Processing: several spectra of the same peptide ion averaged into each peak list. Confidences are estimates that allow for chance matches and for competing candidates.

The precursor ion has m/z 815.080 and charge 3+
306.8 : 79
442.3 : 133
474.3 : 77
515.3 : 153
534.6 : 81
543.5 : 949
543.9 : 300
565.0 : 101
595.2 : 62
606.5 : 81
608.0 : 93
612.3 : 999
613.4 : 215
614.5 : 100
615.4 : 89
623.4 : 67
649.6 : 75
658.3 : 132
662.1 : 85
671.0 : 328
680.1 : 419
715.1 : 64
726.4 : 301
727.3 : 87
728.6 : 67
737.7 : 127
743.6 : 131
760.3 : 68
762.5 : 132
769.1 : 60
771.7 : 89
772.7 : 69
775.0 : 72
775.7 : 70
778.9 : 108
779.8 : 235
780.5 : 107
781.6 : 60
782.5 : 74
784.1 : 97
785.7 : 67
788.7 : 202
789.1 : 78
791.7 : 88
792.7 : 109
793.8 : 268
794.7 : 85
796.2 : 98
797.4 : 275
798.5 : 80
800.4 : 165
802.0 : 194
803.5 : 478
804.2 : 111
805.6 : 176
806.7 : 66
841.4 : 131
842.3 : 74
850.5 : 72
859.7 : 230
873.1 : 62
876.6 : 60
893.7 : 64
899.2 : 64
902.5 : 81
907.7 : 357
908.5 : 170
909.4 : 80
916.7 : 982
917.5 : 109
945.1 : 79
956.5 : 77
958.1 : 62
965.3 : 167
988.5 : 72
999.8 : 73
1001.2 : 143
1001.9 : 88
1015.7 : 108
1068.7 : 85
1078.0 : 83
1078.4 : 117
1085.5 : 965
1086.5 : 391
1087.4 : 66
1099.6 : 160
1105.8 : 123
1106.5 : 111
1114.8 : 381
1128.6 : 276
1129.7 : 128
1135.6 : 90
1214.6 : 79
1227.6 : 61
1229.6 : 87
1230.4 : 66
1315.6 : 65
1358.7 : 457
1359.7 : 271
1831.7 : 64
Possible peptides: {"TNPLEHPILITEPFDNPPENR": 0.99}
Elemental formula: C109H167N29O35 | Calculated mass: 2442.2179 Da | Protein match: Actin-related protein 4 (alp5, Q9P7X7) | Location: 94-114 | Species: Schizosaccharomyces pombe | Order taken from the database: T1-N2, P3-E5, P7-I8, P18-E19, N20-R21
Annotation:
mz,ion
306.8,y5(2+)
515.3,y4
543.5,y9(2+)
565.0,b10(2+)
595.2,y5-NH3
606.5,b11-H2O(2+)
608.0,y10(2+)
612.3,y5
613.4,y5 iso1
658.3,y11(2+)
671.0,b12-H2O(2+)
680.1,b12(2+)
715.1,y12(2+)
726.4,y6
727.3,y6 iso1
728.6,b13(2+)
743.6,y19(3+)
762.5,y13-H2O(2+)
771.7,y13(2+)
802.0,b14(2+)
841.4,y7
842.3,y7 iso1
850.5,b15-H2O(2+)
859.7,b15(2+)
876.6,y15(2+)
902.5,b8
907.7,b16-H2O(2+)
916.7,b16(2+)
945.1,y16(2+)
965.3,b17(2+)
988.5,y8
1078.4,b19(2+)
1085.5,y9
1086.5,y9 iso1
1114.8,y19(2+)
1128.6,b10
1129.7,b10 iso1
1214.6,y10
1229.6,b11
1230.4,b11 iso1
1315.6,y11
1358.7,b12
1359.7,b12 iso1

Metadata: Material from Schizosaccharomyces pombe was analysed. Fragmentation was done with CID. Expect fragment mass errors of up to 0.5 m/z.